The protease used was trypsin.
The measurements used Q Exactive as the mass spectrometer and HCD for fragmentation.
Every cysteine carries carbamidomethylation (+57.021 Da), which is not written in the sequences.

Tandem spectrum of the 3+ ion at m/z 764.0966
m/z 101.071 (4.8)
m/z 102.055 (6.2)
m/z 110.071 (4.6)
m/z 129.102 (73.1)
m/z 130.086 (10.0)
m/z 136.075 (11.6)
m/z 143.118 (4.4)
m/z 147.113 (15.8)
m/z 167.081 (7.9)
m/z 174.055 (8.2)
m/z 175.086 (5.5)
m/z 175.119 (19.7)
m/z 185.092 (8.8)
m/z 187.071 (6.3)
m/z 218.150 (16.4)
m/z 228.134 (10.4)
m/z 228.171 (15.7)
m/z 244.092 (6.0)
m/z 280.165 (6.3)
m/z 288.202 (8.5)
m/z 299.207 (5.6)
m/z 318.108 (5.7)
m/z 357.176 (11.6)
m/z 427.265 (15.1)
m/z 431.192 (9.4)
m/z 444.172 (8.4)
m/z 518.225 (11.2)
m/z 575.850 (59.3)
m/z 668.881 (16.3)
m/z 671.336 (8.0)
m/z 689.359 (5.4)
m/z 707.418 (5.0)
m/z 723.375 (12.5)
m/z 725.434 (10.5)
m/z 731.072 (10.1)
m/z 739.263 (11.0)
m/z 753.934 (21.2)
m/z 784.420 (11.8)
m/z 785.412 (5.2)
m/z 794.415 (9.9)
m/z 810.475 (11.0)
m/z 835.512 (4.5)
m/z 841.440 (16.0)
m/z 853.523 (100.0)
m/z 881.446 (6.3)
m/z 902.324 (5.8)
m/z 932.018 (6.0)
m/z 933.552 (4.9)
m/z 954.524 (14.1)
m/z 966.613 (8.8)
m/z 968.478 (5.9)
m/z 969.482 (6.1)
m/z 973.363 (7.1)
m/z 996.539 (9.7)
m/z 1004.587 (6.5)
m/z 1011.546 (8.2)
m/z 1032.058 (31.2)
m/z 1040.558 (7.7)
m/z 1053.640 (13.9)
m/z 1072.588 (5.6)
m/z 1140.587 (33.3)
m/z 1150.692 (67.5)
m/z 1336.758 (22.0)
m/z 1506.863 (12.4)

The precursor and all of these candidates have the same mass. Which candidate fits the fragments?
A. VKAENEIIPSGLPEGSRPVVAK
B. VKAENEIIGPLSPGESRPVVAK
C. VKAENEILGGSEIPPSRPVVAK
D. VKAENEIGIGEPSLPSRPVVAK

D
Per candidate, the matched b and y ions number 13 for A, 16 for B, 19 for C and 25 for D.

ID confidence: confident, 99%
Fragment annotation:
imm. E 102.06
y1-H2O 129.10
y1-NH3 130.09
y1 147.11
internal PS-H2O 167.08
internal PS 185.09
internal GE 187.07
y2 218.15
internal GIG 228.13
b2 228.17
internal EN 244.09
b3 299.21
internal NEI 357.18
y8 2+ 427.27
internal AENE 444.17
y11 2+ 575.85
y13 2+ 668.88
b6 671.34
y21 3+ 731.07
y15 2+ 753.93
b7 784.42
y16 2+ 810.48
y8-H2O 835.51
b8 841.44
y8 853.52
y18 2+ 932.02
b9 954.52
y9 966.61
y19 2+ 996.54
b10 1011.55
y20 2+ 1032.06
y10 1053.64
b21 2+ 1072.59
b11 1140.59
y11 1150.69
y13 1336.76
y15 1506.86